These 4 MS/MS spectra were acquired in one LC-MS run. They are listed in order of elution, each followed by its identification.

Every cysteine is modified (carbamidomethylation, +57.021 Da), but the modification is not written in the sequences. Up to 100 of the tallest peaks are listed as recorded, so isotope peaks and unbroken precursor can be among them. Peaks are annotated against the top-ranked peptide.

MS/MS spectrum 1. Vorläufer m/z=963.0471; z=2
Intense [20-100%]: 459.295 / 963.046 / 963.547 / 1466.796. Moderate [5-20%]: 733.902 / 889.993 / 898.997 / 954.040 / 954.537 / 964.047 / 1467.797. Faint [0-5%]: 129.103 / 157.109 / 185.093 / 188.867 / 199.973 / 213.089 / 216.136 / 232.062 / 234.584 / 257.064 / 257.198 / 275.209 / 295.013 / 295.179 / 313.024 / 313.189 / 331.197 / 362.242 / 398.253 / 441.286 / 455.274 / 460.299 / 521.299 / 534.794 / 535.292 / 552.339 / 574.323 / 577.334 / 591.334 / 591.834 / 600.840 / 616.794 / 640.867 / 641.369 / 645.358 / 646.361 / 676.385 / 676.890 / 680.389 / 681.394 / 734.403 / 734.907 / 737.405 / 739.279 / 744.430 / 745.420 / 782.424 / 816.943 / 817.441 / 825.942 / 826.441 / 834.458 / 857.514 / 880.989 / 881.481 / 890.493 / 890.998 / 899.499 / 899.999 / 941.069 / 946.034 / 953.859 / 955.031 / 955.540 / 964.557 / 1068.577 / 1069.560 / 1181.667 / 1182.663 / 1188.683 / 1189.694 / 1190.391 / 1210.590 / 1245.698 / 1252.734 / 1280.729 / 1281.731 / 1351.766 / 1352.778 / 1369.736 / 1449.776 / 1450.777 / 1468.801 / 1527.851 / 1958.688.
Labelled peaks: 129.103 y1-H2O, 185.093 internal-PS, 213.089 internal-DP, 216.136 internal-SK, 257.198 y2-H2O, 275.209 y2, 295.179 internal-PSK-H2O, 313.189 internal-PSK, 362.242 y3, 398.253 b3, 441.286 y4-H2O, 455.274 b4, 459.295 y4, 460.299 y4 iso1, 534.794 b10²⁺, 535.292 b10²⁺ iso1, 574.323 y5, 591.334 b11²⁺, 591.834 b11²⁺ iso1, 640.867 b12²⁺, 641.369 b12²⁺ iso1, 645.358 y6, 646.361 y6 iso1, 676.385 b13²⁺, 676.890 b13²⁺ iso1, 680.389 b6, 681.394 b6 iso1, 733.902 b14²⁺, 734.403 b14²⁺ iso1, 734.907 b14²⁺ iso2, 737.405 b7, 744.430 y7, 782.424 b15²⁺, 816.943 b16-H2O²⁺, 817.441 b16-H2O²⁺ iso1, 825.942 b16²⁺, 826.441 b16²⁺ iso1, 834.458 b8, 857.514 y8, 880.989 b17-H2O²⁺, 889.993 b17²⁺, 890.493 b17²⁺ iso1, 890.998 b17²⁺ iso2, 954.040 parent-H2O²⁺, 954.537 parent-H2O²⁺ iso1, 955.031 parent-H2O²⁺ iso2, 955.540 parent-H2O²⁺ iso3, 963.046 parent²⁺, 963.547 parent²⁺ iso1, 964.047 parent²⁺ iso2, 964.557 parent²⁺ iso3, 1068.577 b10, 1181.667 b11, 1182.663 b11 iso1, 1188.683 y11, 1189.694 y11 iso1, 1245.698 y12, 1252.734 a12, 1280.729 b12, 1281.731 b12 iso1, 1351.766 b13, 1352.778 b13 iso1, 1449.776 b14-NH3, 1450.777 b14-NH3 iso1, 1466.796 b14, 1467.797 b14 iso1, 1468.801 b14 iso2, 1527.851 y15
Suggested sequence: RQLGPQGPPHLVADPSKK - very strong
Elemental formula: C85H141N27O24 | Matched intensity: 96% | From protein: Gastrin (GAST, P01350)

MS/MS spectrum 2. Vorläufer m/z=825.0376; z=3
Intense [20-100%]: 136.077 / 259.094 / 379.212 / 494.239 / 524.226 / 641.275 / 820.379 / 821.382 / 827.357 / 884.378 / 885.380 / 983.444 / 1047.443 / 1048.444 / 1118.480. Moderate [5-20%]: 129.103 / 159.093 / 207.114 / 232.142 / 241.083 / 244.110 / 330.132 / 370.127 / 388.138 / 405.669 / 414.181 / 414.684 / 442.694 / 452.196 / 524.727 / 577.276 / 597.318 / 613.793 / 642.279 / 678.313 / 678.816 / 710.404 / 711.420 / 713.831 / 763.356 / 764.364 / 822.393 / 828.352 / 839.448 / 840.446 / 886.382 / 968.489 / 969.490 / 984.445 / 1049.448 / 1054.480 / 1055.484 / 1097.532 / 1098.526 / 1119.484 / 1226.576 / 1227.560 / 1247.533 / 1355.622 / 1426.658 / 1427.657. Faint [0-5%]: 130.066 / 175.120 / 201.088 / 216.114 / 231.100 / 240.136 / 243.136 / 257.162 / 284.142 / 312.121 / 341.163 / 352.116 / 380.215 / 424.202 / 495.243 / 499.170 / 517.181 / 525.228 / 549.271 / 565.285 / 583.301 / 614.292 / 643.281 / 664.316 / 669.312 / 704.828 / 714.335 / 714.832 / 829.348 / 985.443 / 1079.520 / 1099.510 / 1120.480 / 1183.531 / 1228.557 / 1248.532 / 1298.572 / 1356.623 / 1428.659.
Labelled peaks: 136.077 immonium Y, 159.093 immonium W, 175.120 y1, 201.088 internal-EA, 216.114 internal-GW-CO, 231.100 internal-EE-CO, 232.142 y2, 240.136 b2-NH3, 241.083 internal-EE-H2O, 243.136 internal-LE, 244.110 internal-GW, 257.162 b2, 259.094 internal-EE, 284.142 internal-PW, 312.121 internal-EEA-H2O, 330.132 internal-EEA, 341.163 internal-GPW, 370.127 internal-EEE-H2O, 379.212 y3, 380.215 y3 iso1, 388.138 internal-EEE, 405.669 y6-NH3²⁺, 414.181 y6²⁺, 414.684 y6²⁺ iso1, 442.694 y7²⁺, 494.239 y4, 495.243 y4 iso1, 517.181 internal-EEEE, 524.226 y8²⁺, 524.727 y8²⁺ iso1, 525.228 y8²⁺ iso2, 549.271 b9²⁺, 577.276 y5-CH4SO, 597.318 b5, 613.793 b10²⁺, 614.292 b10²⁺ iso1, 641.275 y5, 642.279 y5 iso1, 643.281 y5 iso2, 669.312 b11-H2O²⁺, 678.313 b11²⁺, 678.816 b11²⁺ iso1, 704.828 b12-H2O²⁺, 710.404 b6, 713.831 b12²⁺, 714.335 b12²⁺ iso1, 714.832 b12²⁺ iso2, 763.356 y6-CH4SO, 764.364 y6-CH4SO iso1, 820.379 y7-CH4SO, 821.382 y7-CH4SO iso1, 827.357 y6, 839.448 b7, 840.446 b7 iso1, 884.378 y7, 885.380 y7 iso1, 886.382 y7 iso2, 968.489 b8, 969.490 b8 iso1, 983.444 y8-CH4SO, 984.445 y8-CH4SO iso1, 985.443 y8-CH4SO iso2, 1047.443 y8, 1048.444 y8 iso1, 1049.448 y8 iso2, 1054.480 y9-CH4SO, 1055.484 y9-CH4SO iso1, 1079.520 b9-H2O, 1097.532 b9, 1098.526 b9 iso1, 1118.480 y9, 1119.484 y9 iso1, 1120.480 y9 iso2, 1183.531 y10-CH4SO, 1226.576 b10, 1247.533 y10, 1248.532 y10 iso1, 1355.622 b11, 1356.623 b11 iso1, 1426.658 b12, 1427.657 b12 iso1, 1428.659 b12 iso2
Suggested sequence: KQGPWLEEEEEAYGWM[+15.9949]DFGR - very strong
Elemental formula: C111H153N27O36S | Matched intensity: 91% | From protein: Gastrin (GAST, P01350)

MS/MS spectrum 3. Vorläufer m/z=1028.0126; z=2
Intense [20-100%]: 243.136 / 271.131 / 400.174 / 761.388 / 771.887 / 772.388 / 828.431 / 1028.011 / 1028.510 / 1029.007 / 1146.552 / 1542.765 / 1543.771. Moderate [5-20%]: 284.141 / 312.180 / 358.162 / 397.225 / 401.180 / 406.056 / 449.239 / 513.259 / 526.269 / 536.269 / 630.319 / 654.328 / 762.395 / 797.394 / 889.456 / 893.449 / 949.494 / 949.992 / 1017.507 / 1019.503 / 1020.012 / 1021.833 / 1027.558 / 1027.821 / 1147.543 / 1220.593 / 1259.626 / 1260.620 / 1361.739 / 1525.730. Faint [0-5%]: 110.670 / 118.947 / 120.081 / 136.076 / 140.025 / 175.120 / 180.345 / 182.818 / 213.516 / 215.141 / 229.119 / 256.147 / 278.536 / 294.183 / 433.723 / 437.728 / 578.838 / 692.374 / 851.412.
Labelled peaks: 175.120 y1, 243.136 a2, 256.147 internal-PW-CO, 271.131 b2, 284.141 internal-PW, 312.180 y2, 397.225 internal-LPW, 400.174 b3, 401.180 b3 iso1, 449.239 y3, 513.259 b4, 526.269 internal-ELPW, 536.269 y4, 630.319 y11²⁺, 654.328 internal-PWLEQ, 761.388 y7, 762.395 y7 iso1, 771.887 y13²⁺, 772.388 y13²⁺ iso1, 828.431 y14²⁺, 949.494 y16²⁺, 949.992 y16²⁺ iso1, 1017.507 y9, 1019.503 parent-NH3²⁺, 1020.012 parent-NH3²⁺ iso1, 1028.011 parent²⁺, 1028.510 parent²⁺ iso1, 1029.007 parent²⁺ iso2, 1146.552 y10, 1259.626 y11, 1260.620 y11 iso1, 1525.730 y13-NH3, 1542.765 y13, 1543.771 y13 iso1
Suggested sequence: [+42.0106]-DLELPWLEQQGPASHHR - very strong
Elemental formula: C91H135N27O28 | Matched intensity: 86% | From protein: Gastrin (GAST, P01350)

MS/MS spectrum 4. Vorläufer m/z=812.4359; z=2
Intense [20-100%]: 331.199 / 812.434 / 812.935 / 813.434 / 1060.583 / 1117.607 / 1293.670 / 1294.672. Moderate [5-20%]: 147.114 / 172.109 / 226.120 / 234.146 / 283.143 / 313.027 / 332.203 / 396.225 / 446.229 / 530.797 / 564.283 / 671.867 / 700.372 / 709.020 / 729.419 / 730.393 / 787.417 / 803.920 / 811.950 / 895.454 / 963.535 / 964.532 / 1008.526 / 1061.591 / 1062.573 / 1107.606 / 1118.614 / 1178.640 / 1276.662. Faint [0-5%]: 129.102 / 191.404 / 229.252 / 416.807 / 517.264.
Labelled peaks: 129.102 y1-H2O, 147.114 y1, 226.120 internal-PQ, 234.146 y2, 283.143 internal-GPQ, 331.199 y3, 332.203 y3 iso1, 396.225 internal-LGPQ, 446.229 y4, 517.264 y5, 530.797 y10²⁺, 564.283 b6, 671.867 y13²⁺, 700.372 y14²⁺, 729.419 y7, 803.920 parent-NH3²⁺, 812.434 parent²⁺, 812.935 parent²⁺ iso1, 813.434 parent²⁺ iso2, 895.454 b9, 963.535 y9, 964.532 y9 iso1, 1008.526 b10, 1060.583 y10, 1061.591 y10 iso1, 1107.606 b11, 1117.607 y11, 1118.614 y11 iso1, 1178.640 b12, 1276.662 b13-NH3, 1293.670 b13, 1294.672 b13 iso1
Suggested sequence: [-17.0265]-QLGPQGPPHLVADPSK - very strong
Elemental formula: C73H114N20O22 | Matched intensity: 89% | From protein: Gastrin (GAST, P01350)

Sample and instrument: Sample: Homo sapiens. The digestion used trypsin. The technique used to fragment the peptides was HCD.